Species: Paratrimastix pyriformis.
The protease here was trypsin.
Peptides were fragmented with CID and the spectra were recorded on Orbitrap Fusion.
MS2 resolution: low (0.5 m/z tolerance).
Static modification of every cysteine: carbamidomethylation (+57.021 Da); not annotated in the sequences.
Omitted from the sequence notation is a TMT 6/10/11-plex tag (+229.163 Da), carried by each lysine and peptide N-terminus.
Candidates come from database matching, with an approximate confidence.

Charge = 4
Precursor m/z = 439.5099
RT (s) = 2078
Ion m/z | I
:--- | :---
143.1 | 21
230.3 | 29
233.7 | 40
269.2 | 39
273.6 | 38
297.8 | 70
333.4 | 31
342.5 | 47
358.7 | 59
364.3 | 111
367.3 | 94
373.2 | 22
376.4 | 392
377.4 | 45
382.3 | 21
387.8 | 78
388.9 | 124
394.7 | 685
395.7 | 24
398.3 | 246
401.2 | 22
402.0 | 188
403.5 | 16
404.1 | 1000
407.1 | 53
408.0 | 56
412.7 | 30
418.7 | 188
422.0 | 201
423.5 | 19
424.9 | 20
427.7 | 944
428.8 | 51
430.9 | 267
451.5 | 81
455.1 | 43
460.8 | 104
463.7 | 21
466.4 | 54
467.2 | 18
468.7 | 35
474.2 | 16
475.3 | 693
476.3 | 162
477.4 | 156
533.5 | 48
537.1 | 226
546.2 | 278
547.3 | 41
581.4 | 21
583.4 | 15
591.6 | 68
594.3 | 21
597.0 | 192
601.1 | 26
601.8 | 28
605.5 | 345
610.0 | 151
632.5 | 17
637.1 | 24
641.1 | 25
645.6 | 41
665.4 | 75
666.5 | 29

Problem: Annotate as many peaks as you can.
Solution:
- 376.4: y(1)
- 475.3: y(2)
- 364.3: y(8)^3
- 581.4: y(9)^2
- 610.0: y(10)^2
- 430.9: y(11)^3
- 367.3: b(1)
- 466.4: b(2)
- 594.3: b(4)
- 402.0: b(6)^2
- 451.5: b(7)^2
- 605.5: b(10)^2
- 404.1: b(10)^3
- 460.8: b(12)^3
- 427.7: y(6)^2 or b(11)^3
- 546.2: y(3) or y(8)^2
- 377.4: y(1) 13C
- 467.2: b(2) 13C
- 476.3: y(2) 13C

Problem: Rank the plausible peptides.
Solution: HVAGAHVGNHAVK
Reliability: confident

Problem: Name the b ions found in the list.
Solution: b1, b2, b4, b6, b7, b10 and b12.

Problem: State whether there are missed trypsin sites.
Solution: It has none.